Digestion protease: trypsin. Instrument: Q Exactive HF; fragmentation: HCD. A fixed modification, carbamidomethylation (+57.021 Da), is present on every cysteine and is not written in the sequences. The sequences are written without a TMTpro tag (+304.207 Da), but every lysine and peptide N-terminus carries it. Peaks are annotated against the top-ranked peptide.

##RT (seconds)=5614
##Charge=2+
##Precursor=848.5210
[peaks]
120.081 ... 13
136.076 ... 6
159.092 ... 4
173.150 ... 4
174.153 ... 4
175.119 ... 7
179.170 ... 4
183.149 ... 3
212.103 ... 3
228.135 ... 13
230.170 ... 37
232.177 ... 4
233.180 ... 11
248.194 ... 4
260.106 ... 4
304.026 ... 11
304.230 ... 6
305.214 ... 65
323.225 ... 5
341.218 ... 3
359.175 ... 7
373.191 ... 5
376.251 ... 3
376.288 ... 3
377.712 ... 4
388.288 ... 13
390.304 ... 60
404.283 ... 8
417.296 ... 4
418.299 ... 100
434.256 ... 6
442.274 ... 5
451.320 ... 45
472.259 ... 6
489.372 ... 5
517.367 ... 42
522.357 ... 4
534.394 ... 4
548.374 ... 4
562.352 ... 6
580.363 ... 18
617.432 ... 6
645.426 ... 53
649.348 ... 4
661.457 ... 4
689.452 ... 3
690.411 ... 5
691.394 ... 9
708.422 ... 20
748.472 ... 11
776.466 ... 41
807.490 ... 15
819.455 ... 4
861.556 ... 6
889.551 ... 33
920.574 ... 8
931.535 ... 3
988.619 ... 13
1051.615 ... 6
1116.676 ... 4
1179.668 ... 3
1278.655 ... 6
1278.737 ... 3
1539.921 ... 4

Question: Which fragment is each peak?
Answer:
- y1 +K, 451.320
- y2 +E, 580.363
- y3 +Q, 708.422
- y4 +V, 807.490
- y5 +L, 920.574
- y6 +M, 1051.615
- y7 +Q, 1179.668
- y8 +V, 1278.737
- b1 +I, 418.299
- b2 +V, 517.367
- b3 +Q, 645.426
- b4 +M, 776.466
- b5 +L, 889.551
- b6 +V, 988.619
- b7 +Q, 1116.676
- y2-H2O, 562.352
- y3-H2O, 690.411
- y3-NH3, 691.394
- a1, 390.304
- a2, 489.372
- a3, 617.432
- a4, 748.472
- a5, 861.556
- internal VQ, 228.135
- internal QM, 260.106
- internal LVQ, 341.218
- internal VQM, 359.175
- internal QML, 373.191
- internal VQML, 472.259
- tag ion, 305.214

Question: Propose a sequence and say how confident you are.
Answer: IVQMLVQEK
Probability: 0.99
Alternatives: none

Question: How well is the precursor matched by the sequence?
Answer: A theoretical m/z of 848.5198 puts the error at +1.4 ppm.